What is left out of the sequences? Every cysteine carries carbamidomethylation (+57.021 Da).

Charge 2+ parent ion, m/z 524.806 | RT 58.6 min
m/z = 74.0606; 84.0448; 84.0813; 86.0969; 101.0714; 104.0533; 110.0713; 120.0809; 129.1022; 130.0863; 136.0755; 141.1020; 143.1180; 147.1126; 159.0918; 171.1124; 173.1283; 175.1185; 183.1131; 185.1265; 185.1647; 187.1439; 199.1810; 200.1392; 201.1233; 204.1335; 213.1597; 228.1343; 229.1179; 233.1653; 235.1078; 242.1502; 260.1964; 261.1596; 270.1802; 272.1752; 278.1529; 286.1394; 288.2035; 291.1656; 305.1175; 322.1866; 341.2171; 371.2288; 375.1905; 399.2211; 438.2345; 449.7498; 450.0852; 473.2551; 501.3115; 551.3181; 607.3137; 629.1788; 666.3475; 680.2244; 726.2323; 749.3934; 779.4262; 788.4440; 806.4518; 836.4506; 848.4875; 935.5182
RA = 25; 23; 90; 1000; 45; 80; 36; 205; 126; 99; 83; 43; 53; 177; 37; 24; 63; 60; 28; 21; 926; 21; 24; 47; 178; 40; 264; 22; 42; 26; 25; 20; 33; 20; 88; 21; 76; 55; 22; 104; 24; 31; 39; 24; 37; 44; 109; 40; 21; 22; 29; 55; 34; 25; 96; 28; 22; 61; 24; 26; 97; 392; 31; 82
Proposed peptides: {"LVGIDIFSGK": "99%"}
Mods: none | Elemental formula: C49H81N11O14 | Calculated monoisotopic mass: 1047.5964 Da | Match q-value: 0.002 | Protein match: Eukaryotic translation initiation factor 5A (PSYICH_LOCUS9746, A0A9P0GHB2) | Location: 61-70 | Species: Psylliodes chrysocephalus | Measured neutral mass: 1047.597 Da | Order not shown by the fragments: none
Peaks accounted for:
mz,ion
147.1126,y1
204.1335,y2
291.1656,y3
438.2345,y4
551.3181,y5
666.3475,y6
779.4262,y7
836.4506,y8
935.5182,y9
213.1597,b2
270.1802,b3
129.1022,y1-18
130.0863,y1-17
185.1647,a2
143.1180,internal GI-28
171.1124,internal GI
201.1233,internal ID-28
229.1179,internal ID
233.1653,internal IF-28
235.1078,internal FS
261.1596,internal IF
286.1394,internal GID
399.2211,internal GIDI
84.0813,imm(K-17)
86.0969,imm(L/I)
120.0809,imm(F)

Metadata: The sample comes from Psylliodes chrysocephalus. The sample: material: whole body, adult females (pool of 4). Proteins were subjected to digestion with trypsin. Fragmentation by HCD; spectra measured on Q Exactive.